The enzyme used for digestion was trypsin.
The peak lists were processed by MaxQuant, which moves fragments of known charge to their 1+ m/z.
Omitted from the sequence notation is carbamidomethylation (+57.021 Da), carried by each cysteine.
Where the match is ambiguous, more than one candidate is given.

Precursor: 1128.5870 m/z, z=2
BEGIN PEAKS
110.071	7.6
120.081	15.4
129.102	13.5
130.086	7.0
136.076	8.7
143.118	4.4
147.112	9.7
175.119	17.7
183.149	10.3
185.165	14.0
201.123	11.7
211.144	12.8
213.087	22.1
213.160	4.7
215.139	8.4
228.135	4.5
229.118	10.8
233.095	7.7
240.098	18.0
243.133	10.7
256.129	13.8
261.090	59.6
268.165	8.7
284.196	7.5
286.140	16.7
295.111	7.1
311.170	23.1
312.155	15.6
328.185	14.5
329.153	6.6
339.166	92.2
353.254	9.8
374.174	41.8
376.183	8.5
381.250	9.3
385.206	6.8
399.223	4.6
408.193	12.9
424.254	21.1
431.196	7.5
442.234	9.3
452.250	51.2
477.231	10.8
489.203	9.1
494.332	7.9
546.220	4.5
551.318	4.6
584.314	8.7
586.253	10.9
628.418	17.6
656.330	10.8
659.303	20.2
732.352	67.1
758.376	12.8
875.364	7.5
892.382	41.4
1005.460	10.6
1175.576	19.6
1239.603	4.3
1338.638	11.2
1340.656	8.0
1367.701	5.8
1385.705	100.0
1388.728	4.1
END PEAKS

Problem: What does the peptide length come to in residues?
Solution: Residue count: 21.

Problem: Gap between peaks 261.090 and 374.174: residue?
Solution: The spacing comes out at 113.084. That corresponds to leucine or isoleucine (L/I), residue mass 113.084.

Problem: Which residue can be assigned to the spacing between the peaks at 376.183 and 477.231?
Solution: With a residue mass of 101.048, threonine (T) matches the gap of 101.048.

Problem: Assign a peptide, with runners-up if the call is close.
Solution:
- MELVDLGIPLGLICPSATNDK: almost certain

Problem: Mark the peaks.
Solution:
ion	m/z
y1 +K	147.112
y3 +ND	376.183
y4 +T	477.231
y7 +PSA	732.352
y8 +C	892.382
y9 +I	1005.460
y11 +GL	1175.576
y13 +PL	1385.705
b2 +ME	261.090
b3 +L	374.174
b7	758.376
y1-H2O	129.102
y1-NH3	130.086
y13-H2O	1367.701
a2	233.095
internal-PSA	256.129
internal-GIP	268.165
internal-LGI	284.196
internal-DLG	286.140
internal-LVD	328.185
internal-LGIP	381.250
internal-VDLG	385.206
internal-DLGI	399.223
internal-PLGLI	494.332

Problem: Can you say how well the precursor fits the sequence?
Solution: Calculation gives m/z 1128.5843, hence an error of +2.4 ppm.

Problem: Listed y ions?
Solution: y1, y3, y4, y7, y8, y9, y11 and y13.

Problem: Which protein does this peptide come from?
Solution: Uncharacterized protein LOC118280607 isoform X1 (LOC118280607, A0A9R0DXV7, Spodoptera frugiperda), residues 154 to 174; the same sequence is also encoded elsewhere (other genes: 1).